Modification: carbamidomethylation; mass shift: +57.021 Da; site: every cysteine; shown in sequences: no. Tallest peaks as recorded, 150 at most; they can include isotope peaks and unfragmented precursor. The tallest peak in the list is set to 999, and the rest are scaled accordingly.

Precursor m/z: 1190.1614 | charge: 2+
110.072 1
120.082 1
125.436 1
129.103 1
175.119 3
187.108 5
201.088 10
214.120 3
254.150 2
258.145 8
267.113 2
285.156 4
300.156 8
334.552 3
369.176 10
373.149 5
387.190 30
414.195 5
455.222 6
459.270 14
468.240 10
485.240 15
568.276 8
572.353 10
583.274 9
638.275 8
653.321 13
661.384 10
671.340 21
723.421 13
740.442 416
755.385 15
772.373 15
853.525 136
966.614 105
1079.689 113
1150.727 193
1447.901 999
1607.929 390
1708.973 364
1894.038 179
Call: SVAEVNATCPSLALLLPALGNLR
Certainty: firm, 99%
Elemental formula: C104H179N29O32S
Calculated mass: 2378.2992 Da
Precursor mass error: +3.8 ppm
Intensity explained: 97%
Bond coverage: 15 of 22
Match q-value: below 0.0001
Explained peaks: 175.12 is y1; 187.11 is b2; 201.09 is int. AE; 214.12 is int. VN; 258.15 is b3; 285.16 is int. VNA; 300.16 is int. VAE; 369.18 is b4-H2O; 387.19 is b4; 459.27 is y4; 468.24 is b5-H2O; 572.35 is y5; 583.27 is b6-NH3; 653.32 is b7-H2O; 671.34 is b7; 723.42 is y7-NH3; 740.44 is y7; 772.37 is b8; 853.53 is y8; 966.61 is y9; 1079.69 is y10; 1150.73 is y11; 1447.90 is y14; 1607.93 is y15; 1708.97 is y16; 1894.04 is y18

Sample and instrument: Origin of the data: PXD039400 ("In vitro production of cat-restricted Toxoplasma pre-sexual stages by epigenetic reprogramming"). The study covers Homo sapiens and Toxoplasma gondii RH. Sample details: strain: RH AP2XII-1 mAID / AP2XI-2 mAID; material: infected human foreskin fibroblast cells; genotype: AP2XII-1 and AP2XI-2 conditional double knockdown (auxin-inducible degron); treatment: indole-3-acetic acid (AP2 depletion); time: 48 h; medium: DMEM with 10% fetal bovine serum. Digestion: trypsin. The measurements were made on Q Exactive HF.